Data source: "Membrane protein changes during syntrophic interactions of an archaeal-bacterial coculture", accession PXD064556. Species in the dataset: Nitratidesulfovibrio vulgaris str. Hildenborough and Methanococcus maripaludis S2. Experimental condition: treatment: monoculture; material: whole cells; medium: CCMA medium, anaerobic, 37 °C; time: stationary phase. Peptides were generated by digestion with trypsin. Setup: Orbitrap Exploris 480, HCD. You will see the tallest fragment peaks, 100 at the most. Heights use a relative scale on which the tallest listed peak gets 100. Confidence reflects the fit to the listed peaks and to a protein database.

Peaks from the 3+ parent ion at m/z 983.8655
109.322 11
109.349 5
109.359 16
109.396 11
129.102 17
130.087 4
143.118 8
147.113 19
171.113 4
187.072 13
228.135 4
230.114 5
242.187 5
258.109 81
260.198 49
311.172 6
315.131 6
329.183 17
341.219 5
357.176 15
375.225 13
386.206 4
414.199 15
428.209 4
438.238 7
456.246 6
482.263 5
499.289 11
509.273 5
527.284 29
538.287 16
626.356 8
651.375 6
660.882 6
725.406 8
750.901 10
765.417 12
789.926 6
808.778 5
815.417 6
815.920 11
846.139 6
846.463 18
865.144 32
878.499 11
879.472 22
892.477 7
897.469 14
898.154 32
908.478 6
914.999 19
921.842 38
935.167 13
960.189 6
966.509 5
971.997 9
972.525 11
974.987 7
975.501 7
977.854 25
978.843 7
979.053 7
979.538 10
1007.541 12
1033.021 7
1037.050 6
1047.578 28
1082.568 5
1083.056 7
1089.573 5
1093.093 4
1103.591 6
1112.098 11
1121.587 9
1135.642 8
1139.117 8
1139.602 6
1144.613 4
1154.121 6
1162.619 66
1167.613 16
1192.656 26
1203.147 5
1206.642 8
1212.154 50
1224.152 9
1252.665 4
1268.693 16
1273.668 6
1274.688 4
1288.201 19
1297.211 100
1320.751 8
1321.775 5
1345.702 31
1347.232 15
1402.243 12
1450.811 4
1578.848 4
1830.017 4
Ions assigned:
1297.211  y22(2+)
258.109  b3
1162.619  y19(2+)
1212.154  y20(2+)
260.198  y2
921.842  y24(3+)
1345.702  b24(2+)
527.284  b6
1047.578  y17(2+)
1192.656  y10
977.854  p-H2O(3+)
879.472  b16(2+)
1288.201  b23(2+)
147.113  y1
914.999  y15(2+)
846.463  y14(2+)
129.102  y1-H2O
329.183  a4
1268.693  y21(2+)
538.287  y4
357.176  b4
414.199  b5
375.225  y3
187.072  b2
1007.541  y8
1402.243  b25(2+)
765.417  y6
499.289  a6
1112.098  y18(2+)
878.499  y7
815.920  b15(2+) M+1
750.901  b14(2+)
1121.587  b11
1206.642  b22(2+)
725.406  y12(2+)
626.356  b7
1135.642  y9
1320.751  y11
143.118  int AV-CO
979.053  y16(2+)
975.501  b10-H2O
651.375  y5
960.189  y25(3+)
815.417  b15(2+)
1154.121  y19-NH3(2+)
1103.591  b11-H2O
660.882  y11(2+)
789.926  y13(2+)
1203.147  y20-H2O(2+)
509.273  b6-H2O
242.187  y2-H2O
230.114  a3
341.219  int LNI
1578.848  y13
1093.093  b20(2+)
228.135  int LN
130.087  y1-NH3
171.113  int AV
386.206  a5
Leading candidate: ADAVGLVTEHKHLEEKGKELNIYDLK 99%
Calculated monoisotopic mass: 2948.5607 Da | Precursor mass error: +4.7 ppm | Intensity explained: 74% | Bond coverage: 25 of 25 | Source protein: FeMo cofactor biosynthesis protein NifB (MMP0658, Q6LZH0) | Species: Methanococcus maripaludis | Precursor neutral mass: 2948.575 Da